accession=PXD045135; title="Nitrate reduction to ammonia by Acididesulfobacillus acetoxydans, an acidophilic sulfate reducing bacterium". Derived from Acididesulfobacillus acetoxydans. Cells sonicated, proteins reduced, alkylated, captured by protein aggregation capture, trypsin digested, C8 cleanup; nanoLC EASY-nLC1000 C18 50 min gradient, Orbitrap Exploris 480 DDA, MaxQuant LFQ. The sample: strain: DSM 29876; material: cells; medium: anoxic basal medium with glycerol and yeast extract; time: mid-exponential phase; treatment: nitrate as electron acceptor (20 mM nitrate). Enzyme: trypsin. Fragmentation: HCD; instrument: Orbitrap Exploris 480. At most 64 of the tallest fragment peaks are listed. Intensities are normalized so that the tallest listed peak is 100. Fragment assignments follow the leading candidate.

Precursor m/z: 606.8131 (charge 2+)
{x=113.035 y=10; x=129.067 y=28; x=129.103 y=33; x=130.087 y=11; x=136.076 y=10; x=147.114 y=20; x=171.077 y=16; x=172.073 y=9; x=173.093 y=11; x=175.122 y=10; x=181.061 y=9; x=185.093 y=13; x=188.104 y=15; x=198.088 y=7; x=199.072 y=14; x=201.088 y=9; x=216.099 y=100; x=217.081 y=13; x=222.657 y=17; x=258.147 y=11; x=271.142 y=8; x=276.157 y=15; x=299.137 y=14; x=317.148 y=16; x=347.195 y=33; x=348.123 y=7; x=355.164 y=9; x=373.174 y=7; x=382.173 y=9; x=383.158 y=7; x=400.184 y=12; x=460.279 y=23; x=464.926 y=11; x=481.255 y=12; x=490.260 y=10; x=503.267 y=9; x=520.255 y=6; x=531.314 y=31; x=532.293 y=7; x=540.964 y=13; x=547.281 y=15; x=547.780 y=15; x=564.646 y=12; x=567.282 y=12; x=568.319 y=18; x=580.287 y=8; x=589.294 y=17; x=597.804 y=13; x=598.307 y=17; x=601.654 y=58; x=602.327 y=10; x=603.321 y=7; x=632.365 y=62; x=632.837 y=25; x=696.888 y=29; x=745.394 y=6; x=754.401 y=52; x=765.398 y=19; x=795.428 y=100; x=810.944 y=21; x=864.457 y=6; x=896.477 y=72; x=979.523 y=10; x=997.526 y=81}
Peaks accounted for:
- 129.103: y1-H2O+
- 130.087: y1-NH3+
- 136.076: immonium Y
- 147.114: y1+
- 173.093: int. TA
- 188.104: a2+
- 198.088: b2-H2O+
- 199.072: b2-NH3+
- 201.088: int. AE
- 216.099: b2+
- 258.147: y2-H2O+
- 276.157: y2+
- 299.137: b3-H2O+
- 317.148: b3+
- 347.195: y3+
- 400.184: b4-H2O+
- 460.279: y4+
- 490.260: y9-H2O++
- 531.314: y5+
- 547.281: y10-H2O++
- 547.780: y10-NH3++
- 597.804: p-H2O++
- 598.307: p-H2O++ M+1
- 632.365: y6+
- 795.428: y7+
- 896.477: y8+
- 979.523: y9-H2O+
- 997.526: y9+
Best candidate: TNTTYTALAEK (prob. 0.99)
Elemental formula: C52H85N13O20 | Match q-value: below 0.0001 | Order taken from the database: T1-N2